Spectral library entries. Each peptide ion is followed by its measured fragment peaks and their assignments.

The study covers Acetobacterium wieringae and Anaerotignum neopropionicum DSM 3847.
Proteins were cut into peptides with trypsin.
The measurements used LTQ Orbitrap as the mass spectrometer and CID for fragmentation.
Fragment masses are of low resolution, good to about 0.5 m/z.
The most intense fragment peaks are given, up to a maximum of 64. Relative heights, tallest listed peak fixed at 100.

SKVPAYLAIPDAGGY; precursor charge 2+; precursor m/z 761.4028
moz:297.07 i:2 ann:b3-H2O, moz:315.16 i:3 ann:b3, moz:483.38 i:4 ann:b5, moz:561.28 i:4, moz:579.27 i:93 ann:y6, moz:590.61 i:4
moz:609.25 i:5, moz:610.07 i:40, moz:611.01 i:4, moz:613.12 i:3, moz:614.51 i:2, moz:644.43 i:3
moz:646.23 i:8 ann:b6, moz:653.50 i:3, moz:660.05 i:3, moz:670.88 i:5, moz:672.15 i:2, moz:674.71 i:3
moz:675.40 i:7, moz:676.00 i:13, moz:684.07 i:3, moz:685.30 i:2, moz:692.21 i:25 ann:y7, moz:703.27 i:3
moz:712.46 i:2, moz:741.36 i:3 ann:b7-H2O, moz:742.44 i:5 ann:b7-NH3, moz:743.43 i:8, moz:748.93 i:7, moz:751.79 i:9
moz:777.01 i:3, moz:778.29 i:6, moz:812.56 i:2, moz:817.49 i:7, moz:818.44 i:5, moz:819.46 i:2
moz:828.77 i:2, moz:830.32 i:21 ann:b8, moz:836.20 i:2, moz:857.17 i:4, moz:876.25 i:12 ann:y9, moz:915.46 i:2 ann:a9
moz:925.61 i:2, moz:927.46 i:6, moz:930.43 i:9, moz:942.78 i:9, moz:943.53 i:100 ann:b9, moz:977.76 i:13
moz:1029.16 i:3, moz:1034.34 i:9, moz:1035.06 i:3, moz:1039.41 i:7 ann:y10, moz:1061.37 i:5, moz:1062.61 i:4
moz:1155.33 i:3, moz:1207.36 i:10 ann:y12, moz:1217.50 i:10, moz:1218.54 i:16, moz:1219.45 i:8, moz:1260.55 i:3
moz:1305.82 i:6, moz:1306.71 i:3, moz:1373.27 i:3, moz:1374.48 i:3
ID confidence: 99%